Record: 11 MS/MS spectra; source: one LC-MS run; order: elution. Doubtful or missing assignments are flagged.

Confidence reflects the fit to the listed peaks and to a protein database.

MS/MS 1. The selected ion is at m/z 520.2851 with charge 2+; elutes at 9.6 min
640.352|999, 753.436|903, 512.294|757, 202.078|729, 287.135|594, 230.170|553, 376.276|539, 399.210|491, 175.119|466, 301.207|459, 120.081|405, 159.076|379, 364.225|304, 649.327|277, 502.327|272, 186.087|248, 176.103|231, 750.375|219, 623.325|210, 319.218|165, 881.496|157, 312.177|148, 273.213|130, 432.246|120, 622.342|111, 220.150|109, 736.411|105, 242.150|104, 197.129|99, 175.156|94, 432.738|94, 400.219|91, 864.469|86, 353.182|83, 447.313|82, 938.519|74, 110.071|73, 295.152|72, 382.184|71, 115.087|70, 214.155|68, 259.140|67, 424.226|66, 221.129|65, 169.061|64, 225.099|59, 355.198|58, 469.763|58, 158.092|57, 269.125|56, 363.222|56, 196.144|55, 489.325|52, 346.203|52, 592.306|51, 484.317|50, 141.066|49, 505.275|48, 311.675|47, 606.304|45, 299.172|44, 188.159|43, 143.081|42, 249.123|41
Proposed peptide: TGQLQLSHR
Estimated probability: 99%
Molecular formula: C43H74N16O14
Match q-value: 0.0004
Order taken from the database: none
Identified fragments:
640.352|999 [y5], 753.436|903 [y6], 512.294|757 [y4], 202.078|729 [unassigned], 287.135|594 [b3], 230.170|553 [unassigned], 376.276|539 [unassigned], 399.210|491 [y3], 175.119|466 [y1], 301.207|459 [unassigned], 120.081|405 [unassigned], 159.076|379 [b2], 364.225|304 [unassigned], 649.327|277 [unassigned], 502.327|272 [unassigned], 186.087|248 [GQ internal], 176.103|231 [unassigned], 750.375|219 [unassigned], 623.325|210 [y5-NH3], 319.218|165 [unassigned], 881.496|157 [y7], 312.177|148 [y2], 273.213|130 [unassigned], 432.246|120 [y7-H2O^2], 622.342|111 [y5-H2O], 220.150|109 [unassigned], 736.411|105 [y6-NH3], 242.150|104 [QL internal], 197.129|99 [unassigned], 175.156|94 [unassigned], 432.738|94 [y7-NH3^2], 400.219|91 [b4], 864.469|86 [y7-NH3], 353.182|83 [unassigned], 447.313|82 [unassigned], 938.519|74 [y8], 110.071|73 [imm(H)], 295.152|72 [y2-NH3], 382.184|71 [y3-NH3], 115.087|70 [unassigned], 214.155|68 [QL-CO internal], 259.140|67 [a3], 424.226|66 [b8-H2O^2], 221.129|65 [unassigned], 169.061|64 [unassigned], 225.099|59 [SH internal], 355.198|58 [unassigned], 469.763|58 [y8^2], 158.092|57 [y1-NH3], 269.125|56 [b3-H2O], 363.222|56 [unassigned], 196.144|55 [unassigned], 489.325|52 [unassigned], 346.203|52 [unassigned], 592.306|51 [unassigned], 484.317|50 [unassigned], 141.066|49 [b2-H2O], 505.275|48 [unassigned], 311.675|47 [y5-H2O^2], 606.304|45 [unassigned], 299.172|44 [GQL internal], 188.159|43 [unassigned], 143.081|42 [unassigned], 249.123|41 [unassigned]

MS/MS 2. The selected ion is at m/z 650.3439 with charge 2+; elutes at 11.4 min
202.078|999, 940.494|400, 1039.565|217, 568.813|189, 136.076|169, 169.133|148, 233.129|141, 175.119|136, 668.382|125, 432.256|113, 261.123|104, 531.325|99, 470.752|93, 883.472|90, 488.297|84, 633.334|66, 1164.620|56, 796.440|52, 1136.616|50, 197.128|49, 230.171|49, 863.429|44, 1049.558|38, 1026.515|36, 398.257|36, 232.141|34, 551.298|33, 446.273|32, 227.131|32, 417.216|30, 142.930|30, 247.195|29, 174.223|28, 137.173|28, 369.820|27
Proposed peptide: YPVGSQHVGTVR
Estimated probability: 99%
Molecular formula: C57H90N18O17
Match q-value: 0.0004
Order taken from the database: G9-V11
Identified fragments:
202.078|999 [unassigned], 940.494|400 [y9], 1039.565|217 [y10], 568.813|189 [y11^2], 136.076|169 [imm(Y)], 169.133|148 [PV-CO internal], 233.129|141 [a2], 175.119|136 [y1], 668.382|125 [y6], 432.256|113 [y4], 261.123|104 [b2], 531.325|99 [y5], 470.752|93 [y9^2], 883.472|90 [y8], 488.297|84 [unassigned], 633.334|66 [unassigned], 1164.620|56 [unassigned], 796.440|52 [y7], 1136.616|50 [y11], 197.128|49 [PV internal], 230.171|49 [unassigned], 863.429|44 [unassigned], 1049.558|38 [unassigned], 1026.515|36 [unassigned], 398.257|36 [unassigned], 232.141|34 [unassigned], 551.298|33 [unassigned], 446.273|32 [unassigned], 227.131|32 [unassigned], 417.216|30 [b4], 142.930|30 [unassigned], 247.195|29 [unassigned], 174.223|28 [unassigned], 137.173|28 [unassigned], 369.820|27 [unassigned]

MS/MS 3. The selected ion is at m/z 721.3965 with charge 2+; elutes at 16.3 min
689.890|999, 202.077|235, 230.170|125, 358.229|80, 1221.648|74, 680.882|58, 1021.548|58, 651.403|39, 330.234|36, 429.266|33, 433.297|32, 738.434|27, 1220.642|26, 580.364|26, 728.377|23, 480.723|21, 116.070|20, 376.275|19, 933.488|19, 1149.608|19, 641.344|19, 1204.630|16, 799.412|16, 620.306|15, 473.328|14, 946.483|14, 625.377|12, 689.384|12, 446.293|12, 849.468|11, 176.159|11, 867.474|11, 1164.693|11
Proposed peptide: (tmt)-QAMETAFGK(tmt) with an M+1 precursor
Estimated probability: 85%
Molecular formula: C58[13C]8H107N13[15N]2O18S
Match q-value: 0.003
Order taken from the database: M3-T5
Identified fragments:
689.890|999 [unassigned], 202.077|235 [unassigned], 230.170|125 [intact tag], 358.229|80 [b1], 1221.648|74 [unassigned], 680.882|58 [unassigned], 1021.548|58 [unassigned], 651.403|39 [y4], 330.234|36 [a1], 429.266|33 [b2], 433.297|32 [y2], 738.434|27 [unassigned], 1220.642|26 [unassigned], 580.364|26 [y3], 728.377|23 [unassigned], 480.723|21 [unassigned], 116.070|20 [unassigned], 376.275|19 [y1], 933.488|19 [unassigned], 1149.608|19 [unassigned], 641.344|19 [unassigned], 1204.630|16 [unassigned], 799.412|16 [unassigned], 620.306|15 [unassigned], 473.328|14 [unassigned], 946.483|14 [unassigned], 625.377|12 [unassigned], 689.384|12 [unassigned], 446.293|12 [unassigned], 849.468|11 [unassigned], 176.159|11 [unassigned], 867.474|11 [unassigned], 1164.693|11 [unassigned]

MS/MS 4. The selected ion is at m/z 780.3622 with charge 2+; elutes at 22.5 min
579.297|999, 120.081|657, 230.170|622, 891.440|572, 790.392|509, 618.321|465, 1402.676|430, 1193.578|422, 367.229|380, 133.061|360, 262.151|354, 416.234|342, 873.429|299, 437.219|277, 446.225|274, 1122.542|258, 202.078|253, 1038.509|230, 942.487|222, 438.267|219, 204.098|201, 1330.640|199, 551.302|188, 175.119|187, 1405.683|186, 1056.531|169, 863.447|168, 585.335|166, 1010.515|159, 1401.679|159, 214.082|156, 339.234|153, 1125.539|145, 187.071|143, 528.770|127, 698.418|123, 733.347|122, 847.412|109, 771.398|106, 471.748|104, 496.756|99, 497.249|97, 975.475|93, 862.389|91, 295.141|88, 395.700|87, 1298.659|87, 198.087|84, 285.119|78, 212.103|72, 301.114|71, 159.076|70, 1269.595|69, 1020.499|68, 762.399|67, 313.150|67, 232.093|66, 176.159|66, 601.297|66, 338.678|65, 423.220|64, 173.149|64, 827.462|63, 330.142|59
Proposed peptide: (tmt)-GEYPNTFSSGSAN
Estimated probability: 99%
Molecular formula: C64[13C]4H99N16[15N]O25
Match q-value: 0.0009
Order taken from the database: G1-E2, P4-N5, S9-G10
Identified fragments:
579.297|999 [b3], 120.081|657 [imm(F)], 230.170|622 [intact tag], 891.440|572 [b6], 790.392|509 [b5], 618.321|465 [unassigned], 1402.676|430 [unassigned], 1193.578|422 [unassigned], 367.229|380 [unassigned], 133.061|360 [y1], 262.151|354 [unassigned], 416.234|342 [b2], 873.429|299 [b6-H2O], 437.219|277 [unassigned], 446.225|274 [unassigned], 1122.542|258 [unassigned], 202.078|253 [unassigned], 1038.509|230 [b7], 942.487|222 [unassigned], 438.267|219 [unassigned], 204.098|201 [y2], 1330.640|199 [unassigned], 551.302|188 [a3], 175.119|187 [unassigned], 1405.683|186 [unassigned], 1056.531|169 [unassigned], 863.447|168 [a6], 585.335|166 [unassigned], 1010.515|159 [a7], 1401.679|159 [unassigned], 214.082|156 [SSG-H2O internal], 339.234|153 [unassigned], 1125.539|145 [b8], 187.071|143 [y2-NH3], 528.770|127 [unassigned], 698.418|123 [unassigned], 733.347|122 [unassigned], 847.412|109 [unassigned], 771.398|106 [unassigned], 471.748|104 [unassigned], 496.756|99 [unassigned], 497.249|97 [unassigned], 975.475|93 [unassigned], 862.389|91 [unassigned], 295.141|88 [PNT-H2O internal], 395.700|87 [unassigned], 1298.659|87 [unassigned], 198.087|84 [unassigned], 285.119|78 [unassigned], 212.103|72 [unassigned], 301.114|71 [unassigned], 159.076|70 [unassigned], 1269.595|69 [b10], 1020.499|68 [b7-H2O], 762.399|67 [a5], 313.150|67 [PNT internal], 232.093|66 [SSG internal], 176.159|66 [unassigned], 601.297|66 [unassigned], 338.678|65 [unassigned], 423.220|64 [unassigned], 173.149|64 [unassigned], 827.462|63 [unassigned], 330.142|59 [y4-H2O]

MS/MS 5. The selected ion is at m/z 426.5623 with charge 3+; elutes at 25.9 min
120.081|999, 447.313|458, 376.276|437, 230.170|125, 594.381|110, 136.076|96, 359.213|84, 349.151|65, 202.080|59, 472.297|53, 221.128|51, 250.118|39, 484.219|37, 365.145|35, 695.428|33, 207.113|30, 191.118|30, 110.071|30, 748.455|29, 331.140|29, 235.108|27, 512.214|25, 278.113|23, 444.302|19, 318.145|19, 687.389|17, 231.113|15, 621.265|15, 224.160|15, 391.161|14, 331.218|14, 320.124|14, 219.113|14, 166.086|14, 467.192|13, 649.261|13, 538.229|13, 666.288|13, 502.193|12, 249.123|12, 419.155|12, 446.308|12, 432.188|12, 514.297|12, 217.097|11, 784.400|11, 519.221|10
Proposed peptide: FSNYATFAK(tmt)
Estimated probability: 99%
Molecular formula: C58[13C]4H89N12[15N]O16
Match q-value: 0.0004
Order taken from the database: F1-S2
Identified fragments:
120.081|999 [imm(F)], 447.313|458 [y2], 376.276|437 [y1], 230.170|125 [intact tag], 594.381|110 [y3], 136.076|96 [imm(Y)], 359.213|84 [unassigned], 349.151|65 [b3], 202.080|59 [SN internal], 472.297|53 [unassigned], 221.128|51 [TF-CO internal], 250.118|39 [NY-CO internal], 484.219|37 [a4], 365.145|35 [SNY internal], 695.428|33 [y4], 207.113|30 [a2], 191.118|30 [FA-CO internal], 110.071|30 [unassigned], 748.455|29 [y5-H2O], 331.140|29 [b3-H2O], 235.108|27 [b2], 512.214|25 [b4], 278.113|23 [NY internal], 444.302|19 [unassigned], 318.145|19 [unassigned], 687.389|17 [unassigned], 231.113|15 [TF-H2O internal], 621.265|15 [unassigned], 224.160|15 [y2^2], 391.161|14 [unassigned], 331.218|14 [unassigned], 320.124|14 [unassigned], 219.113|14 [FA internal], 166.086|14 [unassigned], 467.192|13 [unassigned], 649.261|13 [unassigned], 538.229|13 [unassigned], 666.288|13 [b6-H2O], 502.193|12 [unassigned], 249.123|12 [TF internal], 419.155|12 [unassigned], 446.308|12 [unassigned], 432.188|12 [unassigned], 514.297|12 [unassigned], 217.097|11 [b2-H2O], 784.400|11 [unassigned], 519.221|10 [unassigned]

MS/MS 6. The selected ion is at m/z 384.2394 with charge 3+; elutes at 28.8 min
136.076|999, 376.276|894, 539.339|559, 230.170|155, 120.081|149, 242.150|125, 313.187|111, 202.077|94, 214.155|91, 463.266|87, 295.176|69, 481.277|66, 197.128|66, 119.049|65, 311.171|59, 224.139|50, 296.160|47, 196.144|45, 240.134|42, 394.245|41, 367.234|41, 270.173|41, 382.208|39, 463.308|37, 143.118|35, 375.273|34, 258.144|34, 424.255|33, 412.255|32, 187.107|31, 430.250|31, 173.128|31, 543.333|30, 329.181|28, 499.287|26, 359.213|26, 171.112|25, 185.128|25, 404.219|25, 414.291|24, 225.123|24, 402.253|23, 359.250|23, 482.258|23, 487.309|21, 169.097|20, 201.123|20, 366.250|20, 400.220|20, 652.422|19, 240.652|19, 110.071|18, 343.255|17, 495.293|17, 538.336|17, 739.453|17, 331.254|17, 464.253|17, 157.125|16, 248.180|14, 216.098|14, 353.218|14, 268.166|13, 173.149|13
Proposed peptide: QLAVSLYK(tmt)
Estimated probability: 99%
Molecular formula: C51[13C]4H92N11[15N]O14
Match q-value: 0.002
Order taken from the database: Q1-L2
Identified fragments:
136.076|999 [imm(Y)], 376.276|894 [y1], 539.339|559 [y2], 230.170|155 [intact tag], 120.081|149 [unassigned], 242.150|125 [b2], 313.187|111 [b3], 202.077|94 [unassigned], 214.155|91 [a2], 463.266|87 [unassigned], 295.176|69 [b3-H2O], 481.277|66 [b5-H2O], 197.128|66 [unassigned], 119.049|65 [unassigned], 311.171|59 [unassigned], 224.139|50 [b2-H2O], 296.160|47 [b3-NH3], 196.144|45 [unassigned], 240.134|42 [AVS-H2O internal], 394.245|41 [b4-H2O], 367.234|41 [unassigned], 270.173|41 [y2^2], 382.208|39 [unassigned], 463.308|37 [unassigned], 143.118|35 [AV-CO internal], 375.273|34 [unassigned], 258.144|34 [AVS internal], 424.255|33 [unassigned], 412.255|32 [b4], 187.107|31 [VS internal], 430.250|31 [unassigned], 173.128|31 [SL-CO internal], 543.333|30 [unassigned], 329.181|28 [unassigned], 499.287|26 [b5], 359.213|26 [unassigned], 171.112|25 [AV internal], 185.128|25 [LA internal], 404.219|25 [unassigned], 414.291|24 [unassigned], 225.123|24 [b2-NH3], 402.253|23 [unassigned], 359.250|23 [y1-NH3], 482.258|23 [b5-NH3], 487.309|21 [unassigned], 169.097|20 [VS-H2O internal], 201.123|20 [SL internal], 366.250|20 [unassigned], 400.220|20 [unassigned], 652.422|19 [y3], 240.652|19 [unassigned], 110.071|18 [unassigned], 343.255|17 [unassigned], 495.293|17 [unassigned], 538.336|17 [unassigned], 739.453|17 [y4], 331.254|17 [unassigned], 464.253|17 [unassigned], 157.125|16 [unassigned], 248.180|14 [unassigned], 216.098|14 [unassigned], 353.218|14 [unassigned], 268.166|13 [unassigned], 173.149|13 [unassigned]

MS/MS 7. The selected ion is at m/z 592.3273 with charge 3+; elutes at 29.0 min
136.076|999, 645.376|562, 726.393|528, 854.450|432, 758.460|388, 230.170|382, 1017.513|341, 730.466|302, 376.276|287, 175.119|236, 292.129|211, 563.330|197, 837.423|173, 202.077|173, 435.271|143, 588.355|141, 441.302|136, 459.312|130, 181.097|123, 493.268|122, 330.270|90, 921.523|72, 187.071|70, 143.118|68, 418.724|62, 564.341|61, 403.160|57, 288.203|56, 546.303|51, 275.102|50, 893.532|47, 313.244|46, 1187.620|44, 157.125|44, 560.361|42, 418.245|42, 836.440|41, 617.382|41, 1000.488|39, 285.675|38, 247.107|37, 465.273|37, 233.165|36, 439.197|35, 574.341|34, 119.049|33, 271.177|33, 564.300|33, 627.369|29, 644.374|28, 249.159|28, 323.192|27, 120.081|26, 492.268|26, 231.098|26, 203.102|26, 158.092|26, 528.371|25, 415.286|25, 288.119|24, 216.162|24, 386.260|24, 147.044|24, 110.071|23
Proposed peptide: K(tmt)TEGLYQYQFIR
Estimated probability: 70%
Lower-ranked matches: K(tmt)TEGIYQYQFIR - 30%
The sequence fits with Ile and with Leu.
Identified fragments (top candidate):
136.076|999 [imm(Y)], 645.376|562 [b4], 726.393|528 [y5], 854.450|432 [y6], 758.460|388 [b5], 230.170|382 [intact tag], 1017.513|341 [y7], 730.466|302 [a5], 376.276|287 [unassigned], 175.119|236 [y1], 292.129|211 [YQ internal], 563.330|197 [y4], 837.423|173 [y6-NH3], 202.077|173 [unassigned], 435.271|143 [y3], 588.355|141 [b3], 441.302|136 [b2-H2O], 459.312|130 [b2], 181.097|123 [unassigned], 493.268|122 [unassigned], 330.270|90 [a1], 921.523|72 [b6], 187.071|70 [EG internal], 143.118|68 [unassigned], 418.724|62 [unassigned], 564.341|61 [unassigned], 403.160|57 [unassigned], 288.203|56 [y2], 546.303|51 [y4-NH3], 275.102|50 [unassigned], 893.532|47 [a6], 313.244|46 [unassigned], 1187.620|44 [y9], 157.125|44 [unassigned], 560.361|42 [a3], 418.245|42 [y3-NH3], 836.440|41 [unassigned], 617.382|41 [a4], 1000.488|39 [y7-NH3], 285.675|38 [b3-H2O^2], 247.107|37 [unassigned], 465.273|37 [unassigned], 233.165|36 [unassigned], 439.197|35 [YQF internal], 574.341|34 [unassigned], 119.049|33 [unassigned], 271.177|33 [y2-NH3], 564.300|33 [unassigned], 627.369|29 [b4-H2O], 644.374|28 [unassigned], 249.159|28 [unassigned], 323.192|27 [b4^2], 120.081|26 [imm(F)], 492.268|26 [unassigned], 231.098|26 [TE internal], 203.102|26 [TE-CO internal], 158.092|26 [y1-NH3], 528.371|25 [unassigned], 415.286|25 [unassigned], 288.119|24 [TEG internal], 216.162|24 [unassigned], 386.260|24 [unassigned], 147.044|24 [unassigned], 110.071|23 [unassigned]

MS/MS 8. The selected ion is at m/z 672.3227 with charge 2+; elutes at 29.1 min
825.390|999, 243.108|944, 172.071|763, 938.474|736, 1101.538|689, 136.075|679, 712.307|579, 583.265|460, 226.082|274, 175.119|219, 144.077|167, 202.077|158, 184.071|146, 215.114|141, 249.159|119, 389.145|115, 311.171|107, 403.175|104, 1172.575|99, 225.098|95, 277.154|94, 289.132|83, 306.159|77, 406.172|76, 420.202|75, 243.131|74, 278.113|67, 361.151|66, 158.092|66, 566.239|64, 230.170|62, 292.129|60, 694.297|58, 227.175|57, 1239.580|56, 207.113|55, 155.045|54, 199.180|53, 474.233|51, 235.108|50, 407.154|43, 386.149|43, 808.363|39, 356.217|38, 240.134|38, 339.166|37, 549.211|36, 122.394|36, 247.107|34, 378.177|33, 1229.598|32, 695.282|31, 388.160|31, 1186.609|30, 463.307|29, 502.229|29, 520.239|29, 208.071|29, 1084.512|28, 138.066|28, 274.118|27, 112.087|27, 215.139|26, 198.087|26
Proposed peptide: NGAYLLEYNMR
Estimated probability: 99%
Molecular formula: C59H90N16O18S
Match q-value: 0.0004
Order taken from the database: none
Identified fragments:
825.390|999 [y6], 243.108|944 [b3], 172.071|763 [b2], 938.474|736 [y7], 1101.538|689 [y8], 136.075|679 [imm(Y)], 712.307|579 [y5], 583.265|460 [y4], 226.082|274 [b3-NH3], 175.119|219 [y1], 144.077|167 [a2], 202.077|158 [unassigned], 184.071|146 [unassigned], 215.114|141 [a3], 249.159|119 [YL-CO internal], 389.145|115 [b4-NH3], 311.171|107 [unassigned], 403.175|104 [y3-NH3], 1172.575|99 [y9], 225.098|95 [b3-H2O], 277.154|94 [YL internal], 289.132|83 [y2-NH3], 306.159|77 [y2], 406.172|76 [b4], 420.202|75 [y3], 243.131|74 [LE internal], 278.113|67 [YN internal], 361.151|66 [unassigned], 158.092|66 [y1-NH3], 566.239|64 [y4-NH3], 230.170|62 [unassigned], 292.129|60 [GAY internal], 694.297|58 [y5-H2O], 227.175|57 [LL internal], 1239.580|56 [unassigned], 207.113|55 [AY-CO internal], 155.045|54 [b2-NH3], 199.180|53 [LL-CO internal], 474.233|51 [unassigned], 235.108|50 [AY internal], 407.154|43 [EYN internal], 386.149|43 [unassigned], 808.363|39 [y6-NH3], 356.217|38 [LLE internal], 240.134|38 [unassigned], 339.166|37 [unassigned], 549.211|36 [unassigned], 122.394|36 [unassigned], 247.107|34 [unassigned], 378.177|33 [a4], 1229.598|32 [y10], 695.282|31 [y5-NH3], 388.160|31 [b4-H2O], 1186.609|30 [unassigned], 463.307|29 [unassigned], 502.229|29 [b5-NH3], 520.239|29 [LEYN internal], 208.071|29 [unassigned], 1084.512|28 [y8-NH3], 138.066|28 [unassigned], 274.118|27 [unassigned], 112.087|27 [imm(R-NH3)], 215.139|26 [LE-CO internal], 198.087|26 [unassigned]

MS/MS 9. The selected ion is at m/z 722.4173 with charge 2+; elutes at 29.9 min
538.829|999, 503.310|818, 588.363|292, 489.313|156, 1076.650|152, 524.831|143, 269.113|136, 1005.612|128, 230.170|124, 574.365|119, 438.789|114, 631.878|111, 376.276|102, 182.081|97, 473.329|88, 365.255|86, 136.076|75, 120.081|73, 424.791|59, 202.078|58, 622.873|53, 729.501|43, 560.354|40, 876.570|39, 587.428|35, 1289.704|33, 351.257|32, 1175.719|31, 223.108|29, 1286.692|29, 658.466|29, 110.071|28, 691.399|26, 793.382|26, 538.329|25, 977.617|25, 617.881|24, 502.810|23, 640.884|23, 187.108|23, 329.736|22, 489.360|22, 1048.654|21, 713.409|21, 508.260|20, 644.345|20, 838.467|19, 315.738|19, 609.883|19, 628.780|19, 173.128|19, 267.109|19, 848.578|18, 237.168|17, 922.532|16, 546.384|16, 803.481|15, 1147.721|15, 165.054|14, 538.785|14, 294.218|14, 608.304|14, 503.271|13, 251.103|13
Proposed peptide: (tmt)-K(tmt)AAFEAVSY
Estimated probability: 99%
Molecular formula: C62[13C]8H108N12[15N]2O18
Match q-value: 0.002
Order taken from the database: none
Identified fragments:
538.829|999 [b6^2], 503.310|818 [b5^2], 588.363|292 [b7^2], 489.313|156 [unassigned], 1076.650|152 [b6], 524.831|143 [unassigned], 269.113|136 [y2], 1005.612|128 [b5], 230.170|124 [intact tag], 574.365|119 [unassigned], 438.789|114 [b4^2], 631.878|111 [b8^2], 376.276|102 [unassigned], 182.081|97 [y1], 473.329|88 [unassigned], 365.255|86 [unassigned], 136.076|75 [imm(Y)], 120.081|73 [imm(F)], 424.791|59 [unassigned], 202.078|58 [unassigned], 622.873|53 [b8-H2O^2], 729.501|43 [b3], 560.354|40 [unassigned], 876.570|39 [b4], 587.428|35 [b1], 1289.704|33 [unassigned], 351.257|32 [unassigned], 1175.719|31 [b7], 223.108|29 [unassigned], 1286.692|29 [unassigned], 658.466|29 [b2], 110.071|28 [unassigned], 691.399|26 [unassigned], 793.382|26 [unassigned], 538.329|25 [unassigned], 977.617|25 [a5], 617.881|24 [unassigned], 502.810|23 [unassigned], 640.884|23 [unassigned], 187.108|23 [VS internal], 329.736|22 [unassigned], 489.360|22 [unassigned], 1048.654|21 [a6], 713.409|21 [precursor-H2O^2], 508.260|20 [unassigned], 644.345|20 [unassigned], 838.467|19 [unassigned], 315.738|19 [unassigned], 609.883|19 [unassigned], 628.780|19 [unassigned], 173.128|19 [unassigned], 267.109|19 [unassigned], 848.578|18 [a4], 237.168|17 [unassigned], 922.532|16 [unassigned], 546.384|16 [unassigned], 803.481|15 [unassigned], 1147.721|15 [a7], 165.054|14 [unassigned], 538.785|14 [unassigned], 294.218|14 [unassigned], 608.304|14 [unassigned], 503.271|13 [unassigned], 251.103|13 [y2-H2O]

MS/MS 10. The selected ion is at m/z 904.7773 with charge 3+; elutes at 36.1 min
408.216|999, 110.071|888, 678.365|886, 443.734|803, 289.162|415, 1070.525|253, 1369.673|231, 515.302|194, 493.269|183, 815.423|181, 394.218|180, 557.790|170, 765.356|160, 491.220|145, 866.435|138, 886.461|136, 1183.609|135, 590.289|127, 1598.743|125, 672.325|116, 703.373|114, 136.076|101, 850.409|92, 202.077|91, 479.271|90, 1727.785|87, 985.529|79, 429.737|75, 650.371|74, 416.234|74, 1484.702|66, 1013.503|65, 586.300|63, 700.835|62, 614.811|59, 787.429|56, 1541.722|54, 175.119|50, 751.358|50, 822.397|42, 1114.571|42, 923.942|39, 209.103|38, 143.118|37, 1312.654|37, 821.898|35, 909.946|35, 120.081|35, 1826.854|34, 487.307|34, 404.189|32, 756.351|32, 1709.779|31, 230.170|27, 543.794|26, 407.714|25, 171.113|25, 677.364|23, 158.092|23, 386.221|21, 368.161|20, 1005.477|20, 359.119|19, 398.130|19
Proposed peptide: (tmt)-GEVYHAVEGGN(deam)GELGFYLVSDGGR
Estimated probability: 99%
Molecular formula: C117[13C]4H179N30[15N]O40
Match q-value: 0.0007
Order taken from the database: G1-E2
Identified fragments:
408.216|999 [b5^2], 110.071|888 [imm(H)], 678.365|886 [b4], 443.734|803 [b6^2], 289.162|415 [y3], 1070.525|253 [y10], 1369.673|231 [y13], 515.302|194 [b3], 493.269|183 [b7^2], 815.423|181 [b5], 394.218|180 [unassigned], 557.790|170 [b8^2], 765.356|160 [b13^2], 491.220|145 [y5], 866.435|138 [y8], 886.461|136 [b6], 1183.609|135 [y11], 590.289|127 [y6], 1598.743|125 [y16], 672.325|116 [b11^2], 703.373|114 [y7], 136.076|101 [imm(Y)], 850.409|92 [b15^2], 202.077|91 [unassigned], 479.271|90 [unassigned], 1727.785|87 [y17], 985.529|79 [b7], 429.737|75 [unassigned], 650.371|74 [a4], 416.234|74 [b2], 1484.702|66 [y14], 1013.503|65 [y9], 586.300|63 [b9^2], 700.835|62 [b12^2], 614.811|59 [b10^2], 787.429|56 [a5], 1541.722|54 [y15], 175.119|50 [y1], 751.358|50 [unassigned], 822.397|42 [b14^2 isotope], 1114.571|42 [b8], 923.942|39 [b16^2], 209.103|38 [HA internal], 143.118|37 [AV-CO internal], 1312.654|37 [y12], 821.898|35 [b14^2], 909.946|35 [unassigned], 120.081|35 [imm(F)], 1826.854|34 [y18], 487.307|34 [a3], 404.189|32 [y4], 756.351|32 [b13-H2O^2], 1709.779|31 [y17-H2O], 230.170|27 [intact tag], 543.794|26 [unassigned], 407.714|25 [unassigned], 171.113|25 [AV internal], 677.364|23 [unassigned], 158.092|23 [y1-NH3], 386.221|21 [unassigned], 368.161|20 [GFY internal], 1005.477|20 [b17^2], 359.119|19 [EGGN(deam) internal], 398.130|19 [unassigned]

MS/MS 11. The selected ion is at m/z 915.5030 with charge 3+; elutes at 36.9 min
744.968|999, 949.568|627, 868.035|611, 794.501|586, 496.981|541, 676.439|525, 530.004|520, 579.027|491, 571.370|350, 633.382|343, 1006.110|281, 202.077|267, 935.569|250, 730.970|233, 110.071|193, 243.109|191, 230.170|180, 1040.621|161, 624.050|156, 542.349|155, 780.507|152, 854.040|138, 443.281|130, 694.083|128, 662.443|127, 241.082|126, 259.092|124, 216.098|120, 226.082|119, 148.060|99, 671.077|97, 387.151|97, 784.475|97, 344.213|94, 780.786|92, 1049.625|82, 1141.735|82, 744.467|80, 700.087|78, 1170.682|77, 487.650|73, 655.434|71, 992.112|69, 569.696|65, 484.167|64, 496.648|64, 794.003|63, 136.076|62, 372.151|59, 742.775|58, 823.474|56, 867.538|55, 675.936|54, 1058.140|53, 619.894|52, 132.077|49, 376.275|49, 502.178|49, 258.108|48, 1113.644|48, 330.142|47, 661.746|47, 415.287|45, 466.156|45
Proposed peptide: (tmt)-NVVIEK(tmt)PIHVFYISQNQEE
Estimated probability: 99%
Molecular formula: C120[13C]8H200N28[15N]2O36
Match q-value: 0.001
Order taken from the database: Q15-N16, Q17-E18
Identified fragments:
744.968|999 [b9^2], 949.568|627 [b12^2], 868.035|611 [b11^2], 794.501|586 [b10^2], 496.981|541 [unassigned], 676.439|525 [b8^2], 530.004|520 [unassigned], 579.027|491 [unassigned], 571.370|350 [b6^2], 633.382|343 [unassigned], 1006.110|281 [b13^2], 202.077|267 [unassigned], 935.569|250 [unassigned], 730.970|233 [unassigned], 110.071|193 [imm(H)], 243.109|191 [QN internal], 230.170|180 [intact tag], 1040.621|161 [b14-H2O^2], 624.050|156 [unassigned], 542.349|155 [b3], 780.507|152 [unassigned], 854.040|138 [unassigned], 443.281|130 [b2], 694.083|128 [unassigned], 662.443|127 [unassigned], 241.082|126 [unassigned], 259.092|124 [y2-H2O], 216.098|120 [SQ internal], 226.082|119 [unassigned], 148.060|99 [y1], 671.077|97 [unassigned], 387.151|97 [y3-H2O], 784.475|97 [b5], 344.213|94 [b1], 780.786|92 [unassigned], 1049.625|82 [b14^2], 1141.735|82 [b6], 744.467|80 [unassigned], 700.087|78 [unassigned], 1170.682|77 [b16^2], 487.650|73 [unassigned], 655.434|71 [b4], 992.112|69 [unassigned], 569.696|65 [unassigned], 484.167|64 [unassigned], 496.648|64 [unassigned], 794.003|63 [unassigned], 136.076|62 [imm(Y)], 372.151|59 [NQE internal], 742.775|58 [unassigned], 823.474|56 [unassigned], 867.538|55 [unassigned], 675.936|54 [unassigned], 1058.140|53 [unassigned], 619.894|52 [b7^2], 132.077|49 [unassigned], 376.275|49 [unassigned], 502.178|49 [y4-NH3], 258.108|48 [QE internal], 1113.644|48 [unassigned], 330.142|47 [SQN internal], 661.746|47 [unassigned], 415.287|45 [a2], 466.156|45 [unassigned]

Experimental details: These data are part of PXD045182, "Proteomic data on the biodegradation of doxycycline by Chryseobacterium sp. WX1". Organism: Chryseobacterium sp. P567. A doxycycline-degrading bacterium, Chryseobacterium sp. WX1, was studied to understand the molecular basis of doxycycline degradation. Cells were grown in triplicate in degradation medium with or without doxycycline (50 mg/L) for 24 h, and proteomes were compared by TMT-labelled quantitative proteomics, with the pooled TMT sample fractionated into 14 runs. Conditions of this sample: strain: WX1; material: cells; time: 24 h; medium: doxycycline degradation medium. Peptides were generated by digestion with trypsin. Spectra were recorded on Orbitrap Exploris 480 using HCD fragmentation.